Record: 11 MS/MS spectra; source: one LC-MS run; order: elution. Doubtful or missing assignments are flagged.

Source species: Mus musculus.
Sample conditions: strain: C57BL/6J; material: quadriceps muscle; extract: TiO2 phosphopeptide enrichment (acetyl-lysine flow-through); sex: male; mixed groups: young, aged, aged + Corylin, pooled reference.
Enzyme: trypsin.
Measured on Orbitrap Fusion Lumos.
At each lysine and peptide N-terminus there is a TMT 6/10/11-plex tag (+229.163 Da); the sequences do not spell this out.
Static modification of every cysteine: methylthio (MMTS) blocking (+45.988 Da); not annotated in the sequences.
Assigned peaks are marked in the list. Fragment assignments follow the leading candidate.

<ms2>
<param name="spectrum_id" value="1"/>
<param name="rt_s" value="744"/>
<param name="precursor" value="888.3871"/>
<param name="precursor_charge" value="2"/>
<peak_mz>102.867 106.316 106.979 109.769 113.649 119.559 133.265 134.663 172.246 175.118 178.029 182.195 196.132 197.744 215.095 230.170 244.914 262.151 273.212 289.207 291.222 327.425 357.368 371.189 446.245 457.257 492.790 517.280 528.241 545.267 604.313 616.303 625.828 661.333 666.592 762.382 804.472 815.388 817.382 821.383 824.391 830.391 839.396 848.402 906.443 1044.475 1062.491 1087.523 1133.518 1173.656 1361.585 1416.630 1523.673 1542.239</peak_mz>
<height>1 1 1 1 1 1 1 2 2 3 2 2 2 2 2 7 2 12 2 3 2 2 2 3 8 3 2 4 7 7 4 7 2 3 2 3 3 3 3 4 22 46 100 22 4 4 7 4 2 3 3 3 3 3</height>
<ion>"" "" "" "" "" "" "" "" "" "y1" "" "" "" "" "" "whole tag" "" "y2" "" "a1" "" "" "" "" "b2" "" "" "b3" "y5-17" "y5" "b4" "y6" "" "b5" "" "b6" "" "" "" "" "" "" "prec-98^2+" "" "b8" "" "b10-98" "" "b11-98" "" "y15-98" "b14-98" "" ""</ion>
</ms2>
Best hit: SEASGTSGSS[Phospho]APGESR
Conf.: toss-up
Runners-up: SEASGTSGS[Phospho]SAPGESR (long shot); SEASGTS[Phospho]GSSAPGESR (long shot)
Too few site-determining ions to place the modification firmly.

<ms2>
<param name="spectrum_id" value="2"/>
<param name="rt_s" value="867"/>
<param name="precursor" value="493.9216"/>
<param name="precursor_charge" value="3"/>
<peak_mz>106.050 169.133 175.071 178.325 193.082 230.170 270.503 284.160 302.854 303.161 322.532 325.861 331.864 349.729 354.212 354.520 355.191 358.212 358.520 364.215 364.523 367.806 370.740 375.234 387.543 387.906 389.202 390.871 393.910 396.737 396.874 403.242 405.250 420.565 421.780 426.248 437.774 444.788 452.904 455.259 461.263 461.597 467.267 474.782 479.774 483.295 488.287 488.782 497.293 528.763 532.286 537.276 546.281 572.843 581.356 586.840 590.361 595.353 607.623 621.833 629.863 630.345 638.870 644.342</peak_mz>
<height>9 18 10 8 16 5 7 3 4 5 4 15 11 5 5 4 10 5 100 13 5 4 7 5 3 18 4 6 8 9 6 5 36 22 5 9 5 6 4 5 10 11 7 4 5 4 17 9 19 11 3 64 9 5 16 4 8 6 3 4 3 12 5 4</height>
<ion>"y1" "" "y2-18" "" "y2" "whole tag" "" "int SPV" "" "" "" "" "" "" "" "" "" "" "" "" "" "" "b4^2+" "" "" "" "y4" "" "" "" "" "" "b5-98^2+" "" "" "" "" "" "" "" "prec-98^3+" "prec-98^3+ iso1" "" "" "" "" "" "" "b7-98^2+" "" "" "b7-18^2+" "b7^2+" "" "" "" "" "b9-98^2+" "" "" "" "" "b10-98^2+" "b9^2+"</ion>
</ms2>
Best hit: TRPRS[Phospho]PSPVSS
Conf.: very likely
Runners-up: TRPRSPS[Phospho]PVSS (long shot)
Too few site-determining ions to place the modification firmly.

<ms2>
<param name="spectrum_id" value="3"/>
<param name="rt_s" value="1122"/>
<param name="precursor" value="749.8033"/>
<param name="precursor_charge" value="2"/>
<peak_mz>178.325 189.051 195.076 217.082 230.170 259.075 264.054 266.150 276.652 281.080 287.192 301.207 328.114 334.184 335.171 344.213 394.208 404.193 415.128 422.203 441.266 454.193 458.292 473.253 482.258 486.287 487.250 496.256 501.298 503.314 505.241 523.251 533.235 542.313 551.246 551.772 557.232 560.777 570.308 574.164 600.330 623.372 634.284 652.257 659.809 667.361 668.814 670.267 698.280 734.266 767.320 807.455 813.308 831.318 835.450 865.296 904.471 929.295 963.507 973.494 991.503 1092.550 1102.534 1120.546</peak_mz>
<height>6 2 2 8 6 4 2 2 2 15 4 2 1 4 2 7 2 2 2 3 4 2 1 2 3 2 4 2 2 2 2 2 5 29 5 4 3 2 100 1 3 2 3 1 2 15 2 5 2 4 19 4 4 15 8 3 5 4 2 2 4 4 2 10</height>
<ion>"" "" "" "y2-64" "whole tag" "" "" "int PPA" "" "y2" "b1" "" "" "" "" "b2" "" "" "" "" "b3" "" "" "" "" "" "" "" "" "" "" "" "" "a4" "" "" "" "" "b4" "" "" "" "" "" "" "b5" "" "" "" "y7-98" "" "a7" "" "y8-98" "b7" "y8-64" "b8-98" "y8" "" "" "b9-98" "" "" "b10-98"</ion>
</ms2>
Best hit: GGPEPPAS[Phospho]SEM[Oxidation]D
Conf.: likely
Runners-up: GGPEPPASS[Phospho]EM[Oxidation]D (long shot)
Too few site-determining ions to place the modification firmly.

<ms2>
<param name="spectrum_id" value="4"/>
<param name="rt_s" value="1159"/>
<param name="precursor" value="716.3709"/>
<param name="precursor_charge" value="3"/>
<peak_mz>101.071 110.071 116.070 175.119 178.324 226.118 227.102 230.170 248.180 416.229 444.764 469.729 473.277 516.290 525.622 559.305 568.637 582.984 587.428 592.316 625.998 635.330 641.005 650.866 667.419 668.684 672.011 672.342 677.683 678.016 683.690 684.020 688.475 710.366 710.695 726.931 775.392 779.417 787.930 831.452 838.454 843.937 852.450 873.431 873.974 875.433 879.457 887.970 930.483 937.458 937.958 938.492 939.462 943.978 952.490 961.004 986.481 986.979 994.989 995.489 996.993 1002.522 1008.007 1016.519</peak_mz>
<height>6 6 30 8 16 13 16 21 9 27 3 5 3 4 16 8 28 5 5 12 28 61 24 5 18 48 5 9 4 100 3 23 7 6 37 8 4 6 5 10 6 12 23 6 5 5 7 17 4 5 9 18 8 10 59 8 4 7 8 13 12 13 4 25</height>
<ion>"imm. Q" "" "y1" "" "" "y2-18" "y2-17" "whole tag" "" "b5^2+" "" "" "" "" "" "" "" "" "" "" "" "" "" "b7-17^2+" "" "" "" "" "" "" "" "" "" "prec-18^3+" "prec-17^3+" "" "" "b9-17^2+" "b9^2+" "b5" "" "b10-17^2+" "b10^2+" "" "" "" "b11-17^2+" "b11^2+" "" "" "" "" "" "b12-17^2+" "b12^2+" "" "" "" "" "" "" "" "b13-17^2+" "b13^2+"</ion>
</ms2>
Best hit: TTRQN[Deamidated]EKQEEAEQP
Conf.: toss-up
Runners-up: TTRQ[Deamidated]NEKQEEAEQP (long shot)
Too few site-determining ions to place the modification firmly.

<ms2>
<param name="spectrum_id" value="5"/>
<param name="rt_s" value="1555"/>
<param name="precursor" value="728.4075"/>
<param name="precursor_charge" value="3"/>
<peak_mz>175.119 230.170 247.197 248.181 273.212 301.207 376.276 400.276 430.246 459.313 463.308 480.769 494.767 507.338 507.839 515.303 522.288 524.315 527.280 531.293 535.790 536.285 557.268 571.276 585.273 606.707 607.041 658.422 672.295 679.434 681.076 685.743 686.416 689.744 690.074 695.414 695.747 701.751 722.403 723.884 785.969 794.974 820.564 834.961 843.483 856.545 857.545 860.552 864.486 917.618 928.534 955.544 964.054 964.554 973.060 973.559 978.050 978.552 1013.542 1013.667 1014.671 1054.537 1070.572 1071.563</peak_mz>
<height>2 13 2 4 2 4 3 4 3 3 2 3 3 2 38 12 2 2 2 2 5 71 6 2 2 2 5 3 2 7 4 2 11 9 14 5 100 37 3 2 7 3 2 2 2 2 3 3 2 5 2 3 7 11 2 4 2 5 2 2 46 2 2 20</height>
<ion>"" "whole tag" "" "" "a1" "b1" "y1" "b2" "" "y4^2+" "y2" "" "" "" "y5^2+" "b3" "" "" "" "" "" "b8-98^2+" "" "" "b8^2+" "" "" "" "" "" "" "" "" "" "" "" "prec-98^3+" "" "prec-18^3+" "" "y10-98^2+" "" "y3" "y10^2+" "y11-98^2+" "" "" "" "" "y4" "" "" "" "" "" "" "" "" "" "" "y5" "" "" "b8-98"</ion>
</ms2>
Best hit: AVN[Deamidated]S[Phospho]TRETPPKSK
Conf.: very likely
Runners-up: nothing close

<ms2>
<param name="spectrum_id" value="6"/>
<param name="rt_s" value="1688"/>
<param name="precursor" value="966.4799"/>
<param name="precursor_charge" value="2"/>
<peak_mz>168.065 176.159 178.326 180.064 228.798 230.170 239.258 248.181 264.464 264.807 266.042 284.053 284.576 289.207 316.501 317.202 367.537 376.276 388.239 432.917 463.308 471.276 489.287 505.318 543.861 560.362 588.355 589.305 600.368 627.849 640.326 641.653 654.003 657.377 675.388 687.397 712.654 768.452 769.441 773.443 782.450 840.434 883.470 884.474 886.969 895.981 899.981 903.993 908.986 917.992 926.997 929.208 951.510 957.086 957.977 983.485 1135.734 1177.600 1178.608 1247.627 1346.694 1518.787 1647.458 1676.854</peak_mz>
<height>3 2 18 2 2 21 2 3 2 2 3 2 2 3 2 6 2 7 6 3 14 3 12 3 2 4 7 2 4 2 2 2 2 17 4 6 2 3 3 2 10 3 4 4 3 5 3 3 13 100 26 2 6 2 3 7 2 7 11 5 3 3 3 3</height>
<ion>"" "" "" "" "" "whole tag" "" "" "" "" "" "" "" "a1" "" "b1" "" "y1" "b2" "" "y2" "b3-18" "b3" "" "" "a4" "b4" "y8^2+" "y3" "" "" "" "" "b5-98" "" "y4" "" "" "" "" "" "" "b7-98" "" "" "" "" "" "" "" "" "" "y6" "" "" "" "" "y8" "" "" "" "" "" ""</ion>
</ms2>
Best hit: SATVS[Phospho]PQ[Deamidated]YTSHSK
Conf.: very likely
Runners-up: nothing close

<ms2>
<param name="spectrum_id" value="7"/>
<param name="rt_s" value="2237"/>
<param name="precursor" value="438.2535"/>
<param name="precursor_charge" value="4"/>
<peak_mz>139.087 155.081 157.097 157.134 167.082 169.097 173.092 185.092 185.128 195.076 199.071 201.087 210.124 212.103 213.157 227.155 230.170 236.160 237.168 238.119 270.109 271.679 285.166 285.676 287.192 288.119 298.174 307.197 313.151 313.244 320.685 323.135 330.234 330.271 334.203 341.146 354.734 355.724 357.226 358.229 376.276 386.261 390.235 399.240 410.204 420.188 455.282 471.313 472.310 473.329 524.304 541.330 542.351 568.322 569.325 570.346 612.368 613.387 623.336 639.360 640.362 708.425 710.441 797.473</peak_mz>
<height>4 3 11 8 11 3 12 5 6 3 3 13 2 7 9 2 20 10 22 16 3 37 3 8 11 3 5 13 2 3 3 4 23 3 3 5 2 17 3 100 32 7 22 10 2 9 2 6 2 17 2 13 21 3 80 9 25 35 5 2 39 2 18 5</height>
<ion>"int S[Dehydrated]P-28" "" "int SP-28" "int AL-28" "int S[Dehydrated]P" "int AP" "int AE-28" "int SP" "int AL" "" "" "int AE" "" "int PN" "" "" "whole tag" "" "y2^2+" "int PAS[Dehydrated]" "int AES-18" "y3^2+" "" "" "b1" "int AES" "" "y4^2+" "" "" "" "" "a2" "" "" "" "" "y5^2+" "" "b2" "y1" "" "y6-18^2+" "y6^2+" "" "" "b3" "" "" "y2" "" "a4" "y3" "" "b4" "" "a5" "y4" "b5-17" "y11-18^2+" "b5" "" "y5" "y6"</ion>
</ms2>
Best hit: GAPNALAESPAS[Dehydrated]PK
Conf.: very likely
Runners-up: nothing close

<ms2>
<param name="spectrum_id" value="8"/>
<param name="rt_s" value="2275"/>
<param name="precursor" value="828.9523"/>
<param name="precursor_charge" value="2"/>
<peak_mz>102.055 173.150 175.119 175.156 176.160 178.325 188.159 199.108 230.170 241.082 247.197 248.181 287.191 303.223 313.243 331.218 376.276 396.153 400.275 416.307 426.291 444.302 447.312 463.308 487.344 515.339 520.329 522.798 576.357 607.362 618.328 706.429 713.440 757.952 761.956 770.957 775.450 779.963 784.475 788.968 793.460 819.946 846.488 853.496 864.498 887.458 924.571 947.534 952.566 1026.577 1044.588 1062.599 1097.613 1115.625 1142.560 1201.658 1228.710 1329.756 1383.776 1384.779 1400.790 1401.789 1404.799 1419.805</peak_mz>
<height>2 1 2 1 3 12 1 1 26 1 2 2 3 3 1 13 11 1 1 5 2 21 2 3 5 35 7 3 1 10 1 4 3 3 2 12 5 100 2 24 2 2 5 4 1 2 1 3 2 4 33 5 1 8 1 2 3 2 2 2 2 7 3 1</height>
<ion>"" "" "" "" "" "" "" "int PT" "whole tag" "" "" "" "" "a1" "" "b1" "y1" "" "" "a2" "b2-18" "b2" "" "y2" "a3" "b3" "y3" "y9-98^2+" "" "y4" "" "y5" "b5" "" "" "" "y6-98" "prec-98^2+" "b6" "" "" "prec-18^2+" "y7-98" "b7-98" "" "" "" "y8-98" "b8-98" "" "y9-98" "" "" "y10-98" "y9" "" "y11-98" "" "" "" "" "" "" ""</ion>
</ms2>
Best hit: TLAPTAS[Phospho]VSGSK
Conf.: near certain
Runners-up: nothing close

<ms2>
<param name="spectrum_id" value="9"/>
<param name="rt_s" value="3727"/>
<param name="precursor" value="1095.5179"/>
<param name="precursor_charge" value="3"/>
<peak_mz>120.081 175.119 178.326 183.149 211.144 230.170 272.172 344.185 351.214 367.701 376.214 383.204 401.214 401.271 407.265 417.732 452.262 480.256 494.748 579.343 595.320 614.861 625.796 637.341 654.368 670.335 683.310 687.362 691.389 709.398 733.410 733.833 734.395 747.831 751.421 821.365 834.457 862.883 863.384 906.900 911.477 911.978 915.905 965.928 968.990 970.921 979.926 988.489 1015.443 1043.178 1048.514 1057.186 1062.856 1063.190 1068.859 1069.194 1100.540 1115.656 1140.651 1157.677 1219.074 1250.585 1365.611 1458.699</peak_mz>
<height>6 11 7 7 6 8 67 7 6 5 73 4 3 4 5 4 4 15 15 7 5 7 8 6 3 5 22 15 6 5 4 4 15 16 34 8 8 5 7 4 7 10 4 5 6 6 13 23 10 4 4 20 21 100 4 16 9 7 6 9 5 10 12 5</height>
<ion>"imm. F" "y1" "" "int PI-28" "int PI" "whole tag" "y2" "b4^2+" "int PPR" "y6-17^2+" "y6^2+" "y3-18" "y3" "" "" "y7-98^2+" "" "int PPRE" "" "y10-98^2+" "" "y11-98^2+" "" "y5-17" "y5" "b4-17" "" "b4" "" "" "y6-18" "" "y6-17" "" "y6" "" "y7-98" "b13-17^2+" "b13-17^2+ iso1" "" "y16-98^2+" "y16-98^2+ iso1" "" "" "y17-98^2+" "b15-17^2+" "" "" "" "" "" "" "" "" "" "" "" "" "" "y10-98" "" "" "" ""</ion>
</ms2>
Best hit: GREDVSNFDDEFTSEAPILT[Phospho]PPREPR at M+1
Conf.: very likely
Runners-up: nothing close

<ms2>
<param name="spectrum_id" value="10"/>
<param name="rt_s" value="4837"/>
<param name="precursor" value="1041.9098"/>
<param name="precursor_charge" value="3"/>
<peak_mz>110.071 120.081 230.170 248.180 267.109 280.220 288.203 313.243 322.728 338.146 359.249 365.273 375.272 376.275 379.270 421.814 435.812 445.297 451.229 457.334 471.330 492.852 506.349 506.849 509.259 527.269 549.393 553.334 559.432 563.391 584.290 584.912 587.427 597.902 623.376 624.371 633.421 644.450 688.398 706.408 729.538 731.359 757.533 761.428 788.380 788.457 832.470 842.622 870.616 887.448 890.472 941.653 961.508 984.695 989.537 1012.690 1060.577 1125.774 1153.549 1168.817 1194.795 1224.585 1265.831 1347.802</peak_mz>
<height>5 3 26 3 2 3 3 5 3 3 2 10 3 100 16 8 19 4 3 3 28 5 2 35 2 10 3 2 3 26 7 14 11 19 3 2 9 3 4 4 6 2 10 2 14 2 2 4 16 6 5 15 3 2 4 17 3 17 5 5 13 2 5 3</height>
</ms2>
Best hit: unidentified

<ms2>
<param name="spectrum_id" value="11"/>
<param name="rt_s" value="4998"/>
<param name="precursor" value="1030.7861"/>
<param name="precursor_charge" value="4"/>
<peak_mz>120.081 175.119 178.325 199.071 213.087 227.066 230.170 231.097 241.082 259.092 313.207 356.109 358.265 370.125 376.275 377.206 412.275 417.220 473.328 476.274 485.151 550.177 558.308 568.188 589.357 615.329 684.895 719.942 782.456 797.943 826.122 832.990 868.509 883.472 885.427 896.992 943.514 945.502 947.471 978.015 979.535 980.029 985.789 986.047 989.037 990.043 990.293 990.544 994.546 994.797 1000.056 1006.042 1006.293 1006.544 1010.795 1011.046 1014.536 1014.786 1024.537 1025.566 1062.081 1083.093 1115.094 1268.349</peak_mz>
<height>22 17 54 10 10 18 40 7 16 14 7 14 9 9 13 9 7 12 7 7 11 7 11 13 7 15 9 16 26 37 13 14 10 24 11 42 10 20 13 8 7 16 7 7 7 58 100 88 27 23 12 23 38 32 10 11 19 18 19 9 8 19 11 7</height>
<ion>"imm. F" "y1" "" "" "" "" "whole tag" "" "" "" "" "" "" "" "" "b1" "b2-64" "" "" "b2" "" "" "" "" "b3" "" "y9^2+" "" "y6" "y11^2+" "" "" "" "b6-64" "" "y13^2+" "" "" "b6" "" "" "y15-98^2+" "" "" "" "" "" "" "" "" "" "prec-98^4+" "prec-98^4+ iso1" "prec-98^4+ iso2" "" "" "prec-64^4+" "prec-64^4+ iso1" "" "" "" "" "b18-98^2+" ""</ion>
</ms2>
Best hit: M[Oxidation]VIENDLSGLIDFTRLPS[Phospho]PTPENKDLFFVTR at M+1
Conf.: toss-up
Runners-up: M[Oxidation]VIENDLS[Phospho]GLIDFTRLPSPTPENKDLFFVTR at M+1 (long shot); M[Oxidation]VIENDLSGLIDFT[Phospho]RLPSPTPENKDLFFVTR at M+1 (long shot)
Too few site-determining ions to place the modification firmly.